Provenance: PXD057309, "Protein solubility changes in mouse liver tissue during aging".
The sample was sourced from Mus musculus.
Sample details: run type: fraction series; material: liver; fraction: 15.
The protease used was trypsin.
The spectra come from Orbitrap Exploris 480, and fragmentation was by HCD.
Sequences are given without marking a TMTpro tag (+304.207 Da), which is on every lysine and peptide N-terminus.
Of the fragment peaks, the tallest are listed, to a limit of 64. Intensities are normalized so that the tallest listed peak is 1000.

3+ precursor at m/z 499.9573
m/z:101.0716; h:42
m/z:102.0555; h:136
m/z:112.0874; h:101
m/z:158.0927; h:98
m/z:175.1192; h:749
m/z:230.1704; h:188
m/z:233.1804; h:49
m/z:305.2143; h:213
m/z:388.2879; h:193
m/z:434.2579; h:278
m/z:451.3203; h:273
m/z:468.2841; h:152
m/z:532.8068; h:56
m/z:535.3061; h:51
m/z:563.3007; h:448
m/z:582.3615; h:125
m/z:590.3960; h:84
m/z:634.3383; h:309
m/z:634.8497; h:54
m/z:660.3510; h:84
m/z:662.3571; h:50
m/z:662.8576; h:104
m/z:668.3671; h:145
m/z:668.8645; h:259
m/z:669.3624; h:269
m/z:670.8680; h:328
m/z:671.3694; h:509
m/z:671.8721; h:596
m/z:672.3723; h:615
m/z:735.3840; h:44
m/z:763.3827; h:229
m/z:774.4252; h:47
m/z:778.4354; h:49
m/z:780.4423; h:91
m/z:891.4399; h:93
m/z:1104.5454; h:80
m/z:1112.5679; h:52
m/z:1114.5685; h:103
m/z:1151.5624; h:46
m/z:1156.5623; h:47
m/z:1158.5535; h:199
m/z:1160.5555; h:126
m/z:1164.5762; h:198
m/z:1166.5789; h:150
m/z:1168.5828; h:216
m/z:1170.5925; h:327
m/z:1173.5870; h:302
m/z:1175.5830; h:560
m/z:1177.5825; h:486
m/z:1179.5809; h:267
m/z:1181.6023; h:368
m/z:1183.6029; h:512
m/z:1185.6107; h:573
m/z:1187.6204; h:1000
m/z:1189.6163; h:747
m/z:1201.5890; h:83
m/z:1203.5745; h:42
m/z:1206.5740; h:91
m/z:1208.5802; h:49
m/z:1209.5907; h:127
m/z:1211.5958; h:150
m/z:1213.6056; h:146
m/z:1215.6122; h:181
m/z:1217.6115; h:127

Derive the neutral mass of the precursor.
It comes to 1496.850 Da, via (m/z − 1.00728) × 3.

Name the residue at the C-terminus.
Arginine, i.e. R.

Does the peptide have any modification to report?
No modification to report.

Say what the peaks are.
175.1192 y1; 468.2841 y5++; 532.8068 y6++; 434.2579 b1; 563.3007 b2; 634.3383 b3; 763.3827 b4; 891.4399 b5; 158.0927 y1-NH3; 590.3960 y2-NH3; 535.3061 a2; 735.3840 a4; 101.0716 Q immonium; 102.0555 E immonium; 112.0874 R-NH3 immonium; 305.2143 cleaved tag

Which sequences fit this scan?
EEAEQKR, firm